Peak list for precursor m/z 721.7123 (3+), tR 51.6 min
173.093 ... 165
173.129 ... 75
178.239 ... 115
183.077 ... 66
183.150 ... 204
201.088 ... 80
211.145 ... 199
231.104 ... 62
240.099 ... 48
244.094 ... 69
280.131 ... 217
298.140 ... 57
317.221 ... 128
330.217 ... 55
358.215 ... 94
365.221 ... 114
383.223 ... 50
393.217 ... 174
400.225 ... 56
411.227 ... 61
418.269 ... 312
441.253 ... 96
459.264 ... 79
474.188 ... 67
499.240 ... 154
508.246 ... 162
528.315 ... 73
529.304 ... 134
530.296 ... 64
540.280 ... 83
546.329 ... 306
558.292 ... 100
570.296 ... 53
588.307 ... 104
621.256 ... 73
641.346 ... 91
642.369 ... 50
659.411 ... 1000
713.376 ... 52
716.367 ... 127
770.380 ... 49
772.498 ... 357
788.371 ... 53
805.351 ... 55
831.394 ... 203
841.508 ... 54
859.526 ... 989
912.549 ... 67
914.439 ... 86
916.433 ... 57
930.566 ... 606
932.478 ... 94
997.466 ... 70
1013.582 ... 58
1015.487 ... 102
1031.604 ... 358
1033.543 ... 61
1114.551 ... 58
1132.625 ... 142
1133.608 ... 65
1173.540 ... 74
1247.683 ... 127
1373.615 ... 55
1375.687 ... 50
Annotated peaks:
317.221 → y3
418.269 → y4
546.329 → y5
659.411 → y6
772.498 → y7
859.526 → y8
930.566 → y9
1031.604 → y10
1247.683 → y12
201.088 → b2
298.140 → b3
411.227 → b4
558.292 → b5
788.371 → b7
916.433 → b8
528.315 → y5-18
529.304 → y5-17
642.369 → y6-17
841.508 → y8-18
912.549 → y9-18
1013.582 → y10-18
183.077 → b2-18
280.131 → b3-18
393.217 → b4-18
540.280 → b5-18
770.380 → b7-18
1373.615 → b13-18
173.093 → a2
530.296 → a5
183.150 → internal PL-28
211.145 → internal PL
244.094 → internal QD
358.215 → internal PLF
459.264 → internal PLFT
474.188 → internal TEQD
588.307 → internal PLFTE
716.367 → internal PLFTEQ
Best candidate: EAPLFTEQDTTASILQTGIK
Confidence: 0.99
Mods: none
Error: +2.0 ppm
Share of listed intensity explained: 75%
Bonds covered: 14 of 19
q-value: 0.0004
Measured neutral mass: 2162.115 Da
Order not shown by the fragments: E1-A2, T6-E7, D9-T10, G18-K20

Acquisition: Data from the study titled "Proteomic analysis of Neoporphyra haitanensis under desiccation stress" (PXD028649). Derived from Pyropia haitanensis. Sample conditions: material: thalli; treatment: desiccation to 5% relative water content. The digestion used trypsin. Instrument: Orbitrap Fusion Lumos; fragmentation: HCD.